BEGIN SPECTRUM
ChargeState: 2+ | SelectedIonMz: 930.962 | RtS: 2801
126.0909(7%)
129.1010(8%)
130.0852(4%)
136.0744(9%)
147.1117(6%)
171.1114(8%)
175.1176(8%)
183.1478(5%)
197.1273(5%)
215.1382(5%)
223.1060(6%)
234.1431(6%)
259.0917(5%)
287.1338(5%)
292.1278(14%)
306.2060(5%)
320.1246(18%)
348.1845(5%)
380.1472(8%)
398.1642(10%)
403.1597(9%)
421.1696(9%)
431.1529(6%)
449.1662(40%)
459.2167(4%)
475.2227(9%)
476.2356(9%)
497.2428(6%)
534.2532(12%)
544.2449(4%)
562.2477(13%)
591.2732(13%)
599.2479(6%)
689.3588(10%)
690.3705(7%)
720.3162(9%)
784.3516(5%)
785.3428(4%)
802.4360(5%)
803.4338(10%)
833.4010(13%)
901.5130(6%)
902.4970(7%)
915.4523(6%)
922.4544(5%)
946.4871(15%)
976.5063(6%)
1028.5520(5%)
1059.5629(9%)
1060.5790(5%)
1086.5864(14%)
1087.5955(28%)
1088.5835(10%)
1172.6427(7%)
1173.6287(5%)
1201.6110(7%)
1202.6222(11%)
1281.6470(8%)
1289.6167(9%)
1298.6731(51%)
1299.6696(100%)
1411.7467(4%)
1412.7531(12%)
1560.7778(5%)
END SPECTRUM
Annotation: [(147.1117, "y1+ +K"), (234.1431, "y2+ +S"), (348.1845, "y3+ +N"), (591.2732, "y5+ +DQ"), (720.3162, "y6+ +E"), (833.4010, "y7+ +L"), (946.4871, "y8+ +L"), (1059.5629, "y9+ +L"), (1172.6427, "y10+ +I"), (171.1114, "b1+ +[Acetyl]-K"), (915.4523, "b7+"), (1028.5520, "b8+ +L"), (129.1010, "y1-H2O+"), (130.0852, "y1-NH3+"), (459.2167, "y4-NH3+"), (1412.7531, "y12-H2O+"), (784.3516, "b6-H2O+"), (785.3428, "b6-NH3+"), (922.4544, "precursor-NH3++")]
Rank 1: [Acetyl]-KMEEEILLLEDQNSK - moderate, 80%; K[Acetyl]MEEEILLLEDQNSK - very low, 5%; none of these - very low, 15%
Precursor neutral mass: 1859.909 Da

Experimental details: The protease used was trypsin. Instrument: Orbitrap Fusion Lumos, HCD.